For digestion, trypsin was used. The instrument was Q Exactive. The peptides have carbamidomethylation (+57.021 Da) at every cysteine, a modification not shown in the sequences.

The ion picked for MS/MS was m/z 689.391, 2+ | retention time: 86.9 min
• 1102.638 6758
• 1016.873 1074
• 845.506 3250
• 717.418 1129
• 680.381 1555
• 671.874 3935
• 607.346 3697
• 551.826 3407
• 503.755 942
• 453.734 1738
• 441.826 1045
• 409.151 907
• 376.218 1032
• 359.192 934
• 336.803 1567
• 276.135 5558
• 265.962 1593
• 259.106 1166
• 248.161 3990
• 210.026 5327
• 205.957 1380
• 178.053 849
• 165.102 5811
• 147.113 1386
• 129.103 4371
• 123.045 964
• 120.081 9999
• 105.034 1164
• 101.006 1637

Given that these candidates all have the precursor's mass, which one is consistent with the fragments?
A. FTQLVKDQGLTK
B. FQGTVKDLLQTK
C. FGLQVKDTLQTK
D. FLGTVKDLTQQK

Answer: B

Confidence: very high
Peaks accounted for:
| m/z | ion |
|---|---|
| 120.081 | imm(F) |
| 129.103 | y1-H2O |
| 147.113 | y1 |
| 248.161 | y2 |
| 259.106 | b2-NH3 |
| 276.135 | b2 |
| 359.192 | y3-NH3 |
| 376.218 | y3 |
| 551.826 | y10++ |
| 607.346 | y11-NH3++ |
| 680.381 | p-H2O++ |
| 717.418 | y6 |
| 845.506 | y7 |
| 1102.638 | y10 |